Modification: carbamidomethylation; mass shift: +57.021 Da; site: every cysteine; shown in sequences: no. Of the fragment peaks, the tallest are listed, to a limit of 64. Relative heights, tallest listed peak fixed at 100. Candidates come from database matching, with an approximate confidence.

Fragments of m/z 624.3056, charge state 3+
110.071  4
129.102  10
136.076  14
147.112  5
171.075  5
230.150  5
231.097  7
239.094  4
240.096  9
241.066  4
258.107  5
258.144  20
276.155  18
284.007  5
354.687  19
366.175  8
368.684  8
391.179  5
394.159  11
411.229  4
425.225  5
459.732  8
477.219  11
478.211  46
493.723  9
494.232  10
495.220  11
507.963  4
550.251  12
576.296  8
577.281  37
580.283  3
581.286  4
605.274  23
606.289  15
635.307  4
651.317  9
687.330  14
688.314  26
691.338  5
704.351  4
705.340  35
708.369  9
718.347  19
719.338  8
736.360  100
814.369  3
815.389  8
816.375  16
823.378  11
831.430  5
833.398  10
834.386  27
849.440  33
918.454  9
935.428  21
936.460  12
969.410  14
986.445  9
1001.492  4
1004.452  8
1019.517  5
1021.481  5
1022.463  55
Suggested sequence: EVHEQLLSTEQVSDQ(deam)K 99%
Mods: deamidation on Q15
Explained intensity: 73%
Bond coverage: 13 of 15
Protein: Multimerin-1 (MMRN1, Q13201)
Neutral mass: 1869.895 Da
Residues the ladder does not order: V2-H3, Q5-L6
What each peak is:
immonium H: 110.071
y1-18: 129.102
y1: 147.112
y4-17(2+): 231.097
int(EQ-18): 240.096
int(EQ): 258.107
y2-18: 258.144
y2: 276.155
b3: 366.175
b6(2+): 368.684
y3: 391.179
b7(2+): 425.225
b8-18(2+): 459.732
y4: 478.211
int(VHEQ): 494.232
b4: 495.220
y5: 577.281
y15(3+): 581.286
b5-18: 605.274
y6-18: 687.330
y6-17: 688.314
y6: 705.340
a6: 708.369
b6-18: 718.347
b6-17: 719.338
b6: 736.360
y7-18: 816.375
b7-18: 831.430
y7: 834.386
b7: 849.440
b8-18: 918.454
y8: 935.428
y9-18: 1004.452
b9-18: 1019.517
y9: 1022.463

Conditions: The sample analysed here came from Homo sapiens. The peptides come from proteins digested with trypsin. Fragmentation by HCD.